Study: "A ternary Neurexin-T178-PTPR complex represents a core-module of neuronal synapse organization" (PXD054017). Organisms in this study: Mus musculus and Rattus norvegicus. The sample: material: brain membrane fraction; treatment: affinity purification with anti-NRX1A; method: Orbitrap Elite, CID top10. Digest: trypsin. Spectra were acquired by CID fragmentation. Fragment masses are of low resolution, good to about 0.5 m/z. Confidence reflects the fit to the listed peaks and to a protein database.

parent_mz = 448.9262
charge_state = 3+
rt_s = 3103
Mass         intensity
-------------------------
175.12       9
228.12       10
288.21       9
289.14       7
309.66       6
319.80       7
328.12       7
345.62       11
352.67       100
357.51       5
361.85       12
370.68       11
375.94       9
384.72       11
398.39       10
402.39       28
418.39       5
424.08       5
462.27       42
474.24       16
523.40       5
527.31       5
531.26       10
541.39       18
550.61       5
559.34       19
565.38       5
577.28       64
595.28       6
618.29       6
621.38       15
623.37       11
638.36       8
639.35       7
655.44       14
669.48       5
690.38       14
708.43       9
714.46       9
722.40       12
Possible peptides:
* VKLTVNLDC(pam)IR (0.90)
PTMs: propionamide on C9
Formula: C58H105N17O17S
Precursor mass error: -2.0 ppm
Order taken from the database: L3-V5
Peak labels:
y4 577.28
y3 462.27
y9^2+ or y4-H2O 559.34
b5 541.39
b6 655.44
y5 690.38
y10^2+ 623.37
y5^2+ 345.62
b7^2+ 384.72
b2 228.12
y1 175.12
b7-H2O^2+ 375.94
y2 288.21
b6-NH3 638.36
b5-H2O 523.40